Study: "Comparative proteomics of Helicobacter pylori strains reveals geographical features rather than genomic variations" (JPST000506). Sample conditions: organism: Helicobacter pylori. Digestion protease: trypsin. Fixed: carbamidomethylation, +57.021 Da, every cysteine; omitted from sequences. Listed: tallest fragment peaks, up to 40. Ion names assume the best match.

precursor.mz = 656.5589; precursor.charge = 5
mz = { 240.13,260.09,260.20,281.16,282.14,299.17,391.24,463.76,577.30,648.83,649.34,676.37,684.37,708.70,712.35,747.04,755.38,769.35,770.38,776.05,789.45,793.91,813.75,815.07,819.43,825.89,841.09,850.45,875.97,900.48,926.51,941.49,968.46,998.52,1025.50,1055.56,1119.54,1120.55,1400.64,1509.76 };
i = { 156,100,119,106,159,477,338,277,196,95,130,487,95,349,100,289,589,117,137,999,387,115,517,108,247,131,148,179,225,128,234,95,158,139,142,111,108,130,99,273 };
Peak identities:
ion	m/z
y13²⁺	850.45
y12²⁺	793.91
b12²⁺	684.37
Peptide matches:
1) TFEILKHLQADAIVLFMKVHNFHWNVK (confidence 0.60)
Precursor neutral mass: 3277.758 Da
Probably mixed in: NALSDGANMLKPDELEHLVADMLK [z=4] - y2 260.20, b3 299.17, y3 391.24, y5 577.30, y6 676.37, y7 789.45, y8 926.51, y9 1055.56, y13 1509.76